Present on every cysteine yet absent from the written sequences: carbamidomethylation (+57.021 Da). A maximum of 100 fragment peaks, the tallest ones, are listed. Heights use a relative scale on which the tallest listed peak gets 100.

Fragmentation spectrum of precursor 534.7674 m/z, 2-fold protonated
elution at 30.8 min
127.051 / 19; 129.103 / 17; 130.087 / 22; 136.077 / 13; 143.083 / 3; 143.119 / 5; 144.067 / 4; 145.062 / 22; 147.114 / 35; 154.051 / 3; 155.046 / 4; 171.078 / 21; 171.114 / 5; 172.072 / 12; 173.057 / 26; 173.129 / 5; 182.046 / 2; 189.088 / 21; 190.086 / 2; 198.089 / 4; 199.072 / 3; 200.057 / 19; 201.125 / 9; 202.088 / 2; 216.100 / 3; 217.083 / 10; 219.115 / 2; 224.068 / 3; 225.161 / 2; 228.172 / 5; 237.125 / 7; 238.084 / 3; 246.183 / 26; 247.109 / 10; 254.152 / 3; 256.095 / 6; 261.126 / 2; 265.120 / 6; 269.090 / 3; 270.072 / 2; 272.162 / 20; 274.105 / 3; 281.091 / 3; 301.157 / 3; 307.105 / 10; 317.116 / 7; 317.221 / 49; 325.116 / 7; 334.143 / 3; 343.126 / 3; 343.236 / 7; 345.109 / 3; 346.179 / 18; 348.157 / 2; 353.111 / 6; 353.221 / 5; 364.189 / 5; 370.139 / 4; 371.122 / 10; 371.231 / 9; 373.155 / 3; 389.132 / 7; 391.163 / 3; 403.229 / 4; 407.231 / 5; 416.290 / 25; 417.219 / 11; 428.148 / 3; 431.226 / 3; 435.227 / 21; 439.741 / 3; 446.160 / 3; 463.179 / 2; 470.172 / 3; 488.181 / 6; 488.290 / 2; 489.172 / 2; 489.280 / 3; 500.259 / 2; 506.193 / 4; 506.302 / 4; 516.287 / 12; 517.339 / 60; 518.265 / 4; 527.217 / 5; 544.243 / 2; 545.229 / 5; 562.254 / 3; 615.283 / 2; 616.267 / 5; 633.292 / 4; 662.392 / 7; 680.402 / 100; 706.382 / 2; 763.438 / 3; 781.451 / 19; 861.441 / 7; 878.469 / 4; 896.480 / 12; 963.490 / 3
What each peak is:
mz,ion
147.114,y1 +K
246.183,y2 +V
317.221,y3 +A
416.290,y4 +V
517.339,y5 +T
680.402,y6 +Y
781.451,y7 +T
896.480,y8 +N[Deamidated]
173.057,b2 +DG
389.132,b4 +N[Deamidated]T
129.103,y1-18
130.087,y1-17
228.172,y2-18
662.392,y6-18
763.438,y7-18
878.469,y8-18
439.741,y8-18(2+)
155.046,b2-18
270.072,b3-18
371.122,b4-18
145.062,a2
143.119,internal-VA-28
171.114,internal-VA
173.129,internal-TV-28
189.088,internal-N[Deamidated]T-28
199.072,internal-N[Deamidated]T-18
201.125,internal-TV
217.083,internal-N[Deamidated]T
237.125,internal-TY-28
247.109,internal-TY-18
254.152,internal-TVA-18
256.095,internal-GN[Deamidated]T-18
265.120,internal-TY
272.162,internal-TVA
274.105,internal-GN[Deamidated]T
346.179,internal-YTV-18
364.189,internal-YTV
371.231,internal-TVAV
435.227,internal-YTVA
136.077,immonium Y
ID: DGN[Deamidated]TYTVAVK
Match confidence: very strong
Chemical formula: C46H73N11O18; Calculated mass: 1067.5135 Da; Mass error: +6.3 ppm; Protein: Acetyl-coenzyme A thioesterase (ACOT12, Q8WYK0); Residues: 463-472; Neutral mass: 1067.520 Da

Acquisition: Organism(s): Homo sapiens. The protein sample was treated with trypsin for digestion. The data were collected using HCD fragmentation.